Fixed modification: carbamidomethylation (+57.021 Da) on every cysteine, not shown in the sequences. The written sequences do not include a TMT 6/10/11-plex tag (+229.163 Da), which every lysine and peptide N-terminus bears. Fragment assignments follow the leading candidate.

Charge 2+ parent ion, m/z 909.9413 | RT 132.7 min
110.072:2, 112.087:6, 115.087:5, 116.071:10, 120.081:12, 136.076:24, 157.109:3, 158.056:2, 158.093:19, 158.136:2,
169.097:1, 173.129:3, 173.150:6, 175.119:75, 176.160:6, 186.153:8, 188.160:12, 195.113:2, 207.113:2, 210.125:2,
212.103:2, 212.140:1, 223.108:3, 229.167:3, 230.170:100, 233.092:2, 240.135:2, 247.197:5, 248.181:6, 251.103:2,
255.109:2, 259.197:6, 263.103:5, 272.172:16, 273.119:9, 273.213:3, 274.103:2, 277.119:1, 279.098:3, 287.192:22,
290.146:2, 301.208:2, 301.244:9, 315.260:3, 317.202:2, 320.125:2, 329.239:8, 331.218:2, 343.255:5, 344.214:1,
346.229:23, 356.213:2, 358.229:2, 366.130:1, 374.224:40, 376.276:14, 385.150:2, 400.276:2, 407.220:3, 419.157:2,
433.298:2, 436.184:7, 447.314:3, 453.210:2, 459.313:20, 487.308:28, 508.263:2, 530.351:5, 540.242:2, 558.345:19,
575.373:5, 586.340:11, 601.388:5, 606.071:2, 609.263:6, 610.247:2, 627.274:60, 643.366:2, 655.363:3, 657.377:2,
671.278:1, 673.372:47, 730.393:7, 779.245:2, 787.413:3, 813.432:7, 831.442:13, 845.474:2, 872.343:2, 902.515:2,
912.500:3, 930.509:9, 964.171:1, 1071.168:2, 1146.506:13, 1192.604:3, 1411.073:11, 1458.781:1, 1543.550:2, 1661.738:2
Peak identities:
112.087 imm R-NH3
120.081 imm F
136.076 imm Y
157.109 y1-H2O
158.093 y1-NH3
175.119 y1
223.108 SY-CO internal
230.170 cleaved tag
233.092 SY-H2O internal
251.103 SY internal
259.197 a1
263.103 FD internal
273.119 y2-NH3
274.103 DGT internal
279.098 YD internal
287.192 b1
290.146 y2
346.229 a2
356.213 b2-H2O
366.130 SYD internal
374.224 b2
436.184 y3-NH3
453.210 y3
459.313 a3
487.308 b3
530.351 a4
540.242 y4
558.345 b4
609.263 y5-H2O
610.247 y5-NH3
627.274 y5
655.363 b5-H2O
673.372 b5
730.393 b6
813.432 b7-H2O
831.442 b7
872.343 y7-NH3
902.515 a8
912.500 b8-H2O
930.509 b8
1146.506 y10
1192.604 b10
Candidate: GSLADGTVFDSSYDR
ID confidence: 99%
Other possibilities: none close
Modifications: only the fixed ones
Elemental formula: C75[13C]4H120N19[15N]O29
Intensity explained: 74%
Backbone bonds with an ion: 13 of 14
Neutral mass: 1817.868 Da

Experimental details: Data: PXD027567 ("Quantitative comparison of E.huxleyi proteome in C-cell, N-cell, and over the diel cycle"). Sample from Emiliania huxleyi. Proteolysis was carried out with trypsin. The peptide ions were fragmented by HCD; the mass spectrometer was Q Exactive HF.